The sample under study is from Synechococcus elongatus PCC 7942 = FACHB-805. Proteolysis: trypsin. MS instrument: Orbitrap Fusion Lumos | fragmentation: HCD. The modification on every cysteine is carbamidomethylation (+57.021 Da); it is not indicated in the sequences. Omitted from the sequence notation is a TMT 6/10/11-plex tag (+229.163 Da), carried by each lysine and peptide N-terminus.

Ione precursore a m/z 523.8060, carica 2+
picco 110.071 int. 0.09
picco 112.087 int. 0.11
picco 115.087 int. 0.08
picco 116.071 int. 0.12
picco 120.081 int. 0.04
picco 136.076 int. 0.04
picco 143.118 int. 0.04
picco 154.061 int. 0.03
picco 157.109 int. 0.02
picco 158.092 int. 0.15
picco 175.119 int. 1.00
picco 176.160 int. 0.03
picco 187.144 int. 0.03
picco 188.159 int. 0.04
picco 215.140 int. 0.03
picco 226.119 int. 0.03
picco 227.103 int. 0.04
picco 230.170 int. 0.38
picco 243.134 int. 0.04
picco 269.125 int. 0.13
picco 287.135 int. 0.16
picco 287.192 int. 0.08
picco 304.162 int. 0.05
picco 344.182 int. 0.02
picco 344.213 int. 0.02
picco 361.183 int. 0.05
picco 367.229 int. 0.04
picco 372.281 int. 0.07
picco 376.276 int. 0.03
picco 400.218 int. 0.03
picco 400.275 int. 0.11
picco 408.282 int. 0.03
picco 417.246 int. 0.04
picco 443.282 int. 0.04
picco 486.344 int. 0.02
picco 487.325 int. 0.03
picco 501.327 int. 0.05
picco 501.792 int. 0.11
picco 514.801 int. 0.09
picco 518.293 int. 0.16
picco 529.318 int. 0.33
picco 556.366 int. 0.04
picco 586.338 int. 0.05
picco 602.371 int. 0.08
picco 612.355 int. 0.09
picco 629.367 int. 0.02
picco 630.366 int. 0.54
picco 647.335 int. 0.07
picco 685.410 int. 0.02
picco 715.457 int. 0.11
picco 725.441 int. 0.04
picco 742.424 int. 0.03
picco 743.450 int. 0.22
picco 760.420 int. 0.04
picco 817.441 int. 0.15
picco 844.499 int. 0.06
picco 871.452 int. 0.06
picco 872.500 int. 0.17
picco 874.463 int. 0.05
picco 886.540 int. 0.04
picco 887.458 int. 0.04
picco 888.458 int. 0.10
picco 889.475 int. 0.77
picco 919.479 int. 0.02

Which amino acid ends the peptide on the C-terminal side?
Arginine, i.e. R.

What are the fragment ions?
112.087  imm R-NH3
157.109  y1-H2O
158.092  y1-NH3
175.119  y1
187.144  int. TI-CO
215.140  int. TI
230.170  tag ion
243.134  int. IE
287.135  y2-NH3
287.192  b1
304.162  y2
344.182  int. IET
372.281  a2
400.218  y3-NH3
400.275  b2
417.246  y3
501.327  a3
514.801  p-H2O 2+
518.293  y4
529.318  b3
602.371  a4
612.355  b4-H2O
630.366  b4
647.335  y5
715.457  a5
725.441  b5-H2O
743.450  b5
760.420  y6
844.499  a6
872.500  b6

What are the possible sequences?
GIETIER
Estimated confidence: secure, 99%